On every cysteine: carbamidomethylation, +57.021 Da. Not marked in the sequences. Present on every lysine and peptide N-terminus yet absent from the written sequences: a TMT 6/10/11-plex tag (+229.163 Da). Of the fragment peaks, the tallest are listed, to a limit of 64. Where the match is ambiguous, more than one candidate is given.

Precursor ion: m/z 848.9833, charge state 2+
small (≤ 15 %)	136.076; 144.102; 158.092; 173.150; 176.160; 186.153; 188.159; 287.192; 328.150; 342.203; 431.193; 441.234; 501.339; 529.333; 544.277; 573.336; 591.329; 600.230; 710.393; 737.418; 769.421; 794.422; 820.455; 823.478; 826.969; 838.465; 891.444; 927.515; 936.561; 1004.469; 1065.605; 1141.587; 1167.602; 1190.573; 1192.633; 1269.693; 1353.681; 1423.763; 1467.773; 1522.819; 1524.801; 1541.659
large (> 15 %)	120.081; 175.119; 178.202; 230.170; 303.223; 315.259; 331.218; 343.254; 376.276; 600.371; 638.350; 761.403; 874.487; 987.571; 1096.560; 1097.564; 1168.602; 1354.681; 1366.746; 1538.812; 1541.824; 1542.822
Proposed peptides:
1. TPGFEIIHGLLDR (confidence 0.99)
Mods: only the fixed ones | Formula: C75[13C]4H126N19[15N]O21 | Calculated monoisotopic mass: 1695.9511 Da | Matched intensity: 42% | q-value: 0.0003 | From protein: Phenylalanine--tRNA ligase beta subunit (Farsb, Q9WUA2) | Residues: 505-517 | Organism: Mus musculus | Precursor neutral mass: 1695.952 Da | Order taken from the database: G3-F4, L10-D12
Identified fragments:
| m/z | ion |
|---|---|
| 120.081 | F immonium |
| 158.092 | y1-NH3 |
| 175.119 | y1 |
| 230.170 | tag ion |
| 303.223 | a1 |
| 331.218 | b1 |
| 342.203 | int(LLD) |
| 431.193 | int(PGFE) |
| 544.277 | int(PGFEI) |
| 573.336 | y5 |
| 591.329 | b9++ |
| 710.393 | y6 |
| 761.403 | b5 |
| 823.478 | y7 |
| 874.487 | b6 |
| 936.561 | y8 |
| 987.571 | b7 |
| 1065.605 | y9 |
| 1269.693 | y11 |
| 1366.746 | y12 |

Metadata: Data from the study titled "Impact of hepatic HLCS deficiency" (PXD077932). Species sampled: Mus musculus. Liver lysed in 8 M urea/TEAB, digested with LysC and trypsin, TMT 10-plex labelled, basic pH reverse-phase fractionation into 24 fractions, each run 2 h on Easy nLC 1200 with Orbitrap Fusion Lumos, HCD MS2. Sample conditions: run type: fraction series; material: liver; genotype: Hlcs floxed; time: 24 h fasted; tmt mix: eGFP-injected control and iCre-injected Hlcs liver knockout; fraction: 10. Proteins were subjected to digestion with trypsin. Fragmentation by HCD; spectra measured on Orbitrap Fusion Lumos.